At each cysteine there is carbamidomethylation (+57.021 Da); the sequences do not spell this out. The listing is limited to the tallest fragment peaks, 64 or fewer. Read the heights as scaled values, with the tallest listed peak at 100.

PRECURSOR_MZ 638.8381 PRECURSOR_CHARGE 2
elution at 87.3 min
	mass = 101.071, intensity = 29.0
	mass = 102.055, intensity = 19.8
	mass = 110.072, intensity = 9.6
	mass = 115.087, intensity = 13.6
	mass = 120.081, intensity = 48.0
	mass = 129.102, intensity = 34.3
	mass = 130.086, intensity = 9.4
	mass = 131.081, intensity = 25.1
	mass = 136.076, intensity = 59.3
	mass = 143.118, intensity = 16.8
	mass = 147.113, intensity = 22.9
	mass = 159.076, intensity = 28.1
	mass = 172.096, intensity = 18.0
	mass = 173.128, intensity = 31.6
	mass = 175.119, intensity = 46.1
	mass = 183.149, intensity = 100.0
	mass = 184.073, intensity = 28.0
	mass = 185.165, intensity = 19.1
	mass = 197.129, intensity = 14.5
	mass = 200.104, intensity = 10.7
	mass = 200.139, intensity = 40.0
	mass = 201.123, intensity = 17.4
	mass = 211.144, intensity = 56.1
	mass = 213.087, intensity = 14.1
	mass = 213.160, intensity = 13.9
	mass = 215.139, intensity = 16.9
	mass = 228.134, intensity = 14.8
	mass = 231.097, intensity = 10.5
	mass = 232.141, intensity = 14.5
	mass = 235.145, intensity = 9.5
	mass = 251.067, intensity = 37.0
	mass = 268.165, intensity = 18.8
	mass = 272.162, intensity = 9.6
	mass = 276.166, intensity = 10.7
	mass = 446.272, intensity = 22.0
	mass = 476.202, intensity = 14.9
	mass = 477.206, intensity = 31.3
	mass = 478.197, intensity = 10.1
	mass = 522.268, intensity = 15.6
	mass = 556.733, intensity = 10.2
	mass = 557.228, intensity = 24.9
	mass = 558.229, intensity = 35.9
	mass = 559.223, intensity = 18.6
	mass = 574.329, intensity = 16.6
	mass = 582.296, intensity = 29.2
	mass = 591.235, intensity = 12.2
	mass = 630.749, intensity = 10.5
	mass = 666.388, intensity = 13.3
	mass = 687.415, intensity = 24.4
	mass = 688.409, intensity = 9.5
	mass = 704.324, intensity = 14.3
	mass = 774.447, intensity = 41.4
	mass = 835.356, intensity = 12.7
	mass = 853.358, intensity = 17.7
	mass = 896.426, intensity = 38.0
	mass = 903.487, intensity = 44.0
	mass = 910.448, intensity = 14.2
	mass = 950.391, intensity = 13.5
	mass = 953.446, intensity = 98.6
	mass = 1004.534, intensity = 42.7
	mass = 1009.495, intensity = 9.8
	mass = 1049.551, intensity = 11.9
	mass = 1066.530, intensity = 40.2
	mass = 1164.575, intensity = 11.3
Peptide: LPIGPNYFAER (confidence 99%)
Mods: none
Formula: C60H89N15O16
Backbone bonds with an ion: 6 of 10
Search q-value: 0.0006
Stretches of unproven order: P5-Y7, F8-E10
What each peak is: 102.055: imm. E, 120.081: imm. F, 136.076: imm. Y, 175.119: y1, 183.149: a2, 211.144: b2, 268.165: int(PIG), 522.268: y4, 574.329: b6-H2O, 582.296: y10 2+, 896.426: y7, 953.446: y8, 1066.530: y9
Another precursor seems to contribute: SALTESLQGLTR, 2+, precursor 638.35. Ions: 159.076: b2, 272.162: b3, 276.166: y2, 446.272: y4, 687.415: y6, 774.447: y7, 903.487: y8, 1004.534: y9

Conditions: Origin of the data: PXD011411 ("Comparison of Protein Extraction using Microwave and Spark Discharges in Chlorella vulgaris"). Sample organism: Chlorella vulgaris. The sample: material: whole cells; treatment: spark discharge; extract: pellet; time: directly processed. Proteolysis: trypsin. Acquisition details: instrument Q Exactive, fragmentation HCD.